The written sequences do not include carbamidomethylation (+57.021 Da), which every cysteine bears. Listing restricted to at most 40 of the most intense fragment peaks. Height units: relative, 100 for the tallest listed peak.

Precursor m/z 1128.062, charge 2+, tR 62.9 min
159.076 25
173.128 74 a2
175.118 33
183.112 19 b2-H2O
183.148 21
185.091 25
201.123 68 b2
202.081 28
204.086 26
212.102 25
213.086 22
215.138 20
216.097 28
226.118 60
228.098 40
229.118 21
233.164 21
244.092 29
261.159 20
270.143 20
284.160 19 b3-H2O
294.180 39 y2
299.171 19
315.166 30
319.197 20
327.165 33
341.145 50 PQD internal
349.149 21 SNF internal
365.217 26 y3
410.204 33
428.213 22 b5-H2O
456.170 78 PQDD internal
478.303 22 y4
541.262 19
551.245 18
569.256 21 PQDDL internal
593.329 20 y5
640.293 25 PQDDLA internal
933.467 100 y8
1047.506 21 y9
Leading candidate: SLTGSVTTSNFLNPQDDLAFK
Assignment confidence: fairly confident
Mods: none
Chemical formula: C99H155N25O35
Calculated monoisotopic mass: 2254.1117 Da
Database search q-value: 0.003
Measured neutral mass: 2254.109 Da

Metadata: Proteins were cut into peptides with trypsin. Fragmentation by HCD.